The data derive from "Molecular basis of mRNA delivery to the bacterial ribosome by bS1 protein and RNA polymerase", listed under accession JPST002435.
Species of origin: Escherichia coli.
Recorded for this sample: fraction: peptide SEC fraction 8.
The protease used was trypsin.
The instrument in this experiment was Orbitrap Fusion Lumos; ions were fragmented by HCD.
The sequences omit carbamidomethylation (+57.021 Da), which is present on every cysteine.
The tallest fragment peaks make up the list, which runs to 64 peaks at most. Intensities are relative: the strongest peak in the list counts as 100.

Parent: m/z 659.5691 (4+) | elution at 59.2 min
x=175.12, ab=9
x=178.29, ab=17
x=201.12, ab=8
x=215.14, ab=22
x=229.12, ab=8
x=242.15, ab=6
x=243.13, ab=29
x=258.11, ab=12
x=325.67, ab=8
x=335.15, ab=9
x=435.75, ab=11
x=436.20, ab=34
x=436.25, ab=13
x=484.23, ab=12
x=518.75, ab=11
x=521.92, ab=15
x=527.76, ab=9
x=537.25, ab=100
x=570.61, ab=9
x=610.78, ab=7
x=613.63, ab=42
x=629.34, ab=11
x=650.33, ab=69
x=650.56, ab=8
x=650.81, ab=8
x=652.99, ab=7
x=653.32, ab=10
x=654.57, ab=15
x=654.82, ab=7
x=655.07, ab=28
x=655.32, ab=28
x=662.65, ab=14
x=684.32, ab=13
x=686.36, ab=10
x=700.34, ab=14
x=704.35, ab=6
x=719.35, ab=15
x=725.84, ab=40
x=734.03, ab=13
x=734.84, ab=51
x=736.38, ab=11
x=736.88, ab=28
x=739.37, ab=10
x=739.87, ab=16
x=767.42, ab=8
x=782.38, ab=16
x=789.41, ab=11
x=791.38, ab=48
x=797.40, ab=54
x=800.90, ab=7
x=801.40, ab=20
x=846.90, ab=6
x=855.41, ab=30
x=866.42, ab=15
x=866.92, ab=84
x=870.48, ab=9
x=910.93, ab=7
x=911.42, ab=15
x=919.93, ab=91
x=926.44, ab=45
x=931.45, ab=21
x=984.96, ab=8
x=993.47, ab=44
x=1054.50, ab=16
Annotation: y1+ 175.12, internal TL 215.14, internal LQ 242.15, internal QE 258.11, y5++ 325.67, y2+ 335.15, y3+ 436.20, y8-H2O++ 518.75, y8++ 527.76, y4+ 537.25, b14+++ 570.61, b10++ 610.78, b15+++ 613.63, y5+ 650.33, parent-H2O++++ 655.07, parent-NH3++++ 655.32, b16+++ 662.65, b11++ 684.32, b17+++ 700.34, b6+ 719.35, b12-H2O++ 725.84, b18+++ 734.03, b12++ 734.84, b13-H2O++ 782.38, b13++ 791.38, y6+ 797.40, b14-NH3++ 846.90, b14++ 855.41, b15-H2O++ 910.93, b15-NH3++ 911.42, b15++ 919.93, y7+ 926.44, b16-NH3++ 984.96, b16++ 993.47, y8+ 1054.50
What it could be: {"QRYEAAKDEEFTLQEFLTTCR": 0.99}
PTMs: only the fixed ones | Chemical formula: C114H175N31O39S | Theoretical neutral mass: 2634.2384 Da | Intensity explained: 68% | Backbone bonds with an ion: 12 of 20 | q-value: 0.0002 | Protein: Serine/threonine kinase YeaG (yeaG, P0ACY5) | Location: 9-29 | Organism: Escherichia coli | Precursor neutral mass: 2634.247 Da | Stretches of unproven order: Q1-A6, K7-E10